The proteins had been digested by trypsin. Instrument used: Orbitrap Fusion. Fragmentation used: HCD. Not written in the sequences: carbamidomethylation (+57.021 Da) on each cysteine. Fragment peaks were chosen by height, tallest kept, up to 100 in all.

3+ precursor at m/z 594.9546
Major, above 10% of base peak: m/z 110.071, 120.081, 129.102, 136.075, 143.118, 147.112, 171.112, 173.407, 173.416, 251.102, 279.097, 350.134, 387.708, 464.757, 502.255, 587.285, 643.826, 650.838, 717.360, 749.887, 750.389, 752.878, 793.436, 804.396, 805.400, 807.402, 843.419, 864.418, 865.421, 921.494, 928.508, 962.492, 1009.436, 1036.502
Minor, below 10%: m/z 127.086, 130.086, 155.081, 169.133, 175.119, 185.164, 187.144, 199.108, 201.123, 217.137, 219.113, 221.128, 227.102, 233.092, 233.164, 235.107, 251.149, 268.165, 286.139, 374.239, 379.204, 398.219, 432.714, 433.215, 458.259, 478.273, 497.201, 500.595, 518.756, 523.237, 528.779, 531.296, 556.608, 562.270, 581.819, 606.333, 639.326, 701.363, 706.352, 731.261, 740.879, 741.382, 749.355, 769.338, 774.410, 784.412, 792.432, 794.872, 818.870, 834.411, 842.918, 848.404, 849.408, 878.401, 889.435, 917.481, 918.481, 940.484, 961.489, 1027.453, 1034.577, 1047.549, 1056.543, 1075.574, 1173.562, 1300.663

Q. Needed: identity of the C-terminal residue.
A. Lysine, symbol K.

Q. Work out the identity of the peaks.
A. imm. H (110.07) | imm. F (120.08) | y1-H2O (129.10) | y1-NH3 (130.09) | imm. Y (136.08) | internal-AV-CO (143.12) | y1 (147.11) | internal-AV (171.11) | internal-AF (219.11) | internal-YA (235.11) | a2 (251.10) | internal-IH (251.15) | b2 (279.10) | b3 (350.13) | y4 (374.24) | y7(2+) (387.71) | internal-FIH (398.22) | b4 (497.20) | y13(3+) (502.26) | y9(2+) (518.76) | y14(3+) (556.61) | y10(2+) (587.29) | y11(2+) (643.83) | y12(2+) (717.36) | y13(2+) (752.88) | b13(2+) (769.34) | y7 (774.41) | b14(2+) (818.87) | y14(2+) (834.41) | y8 (889.44) | b8 (1009.44) | y9 (1036.50) | y10 (1173.56)

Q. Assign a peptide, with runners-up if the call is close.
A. DYAFIHFDERDGAVK
Confidence: confident
Likely also present: GPLQSVQVFGR, charge 2, m/z 594.33; its peaks: b2 (155.08) | y1 (175.12) | b3 (268.17) | y4 (478.27) | y5 (606.33) | y7 (792.43)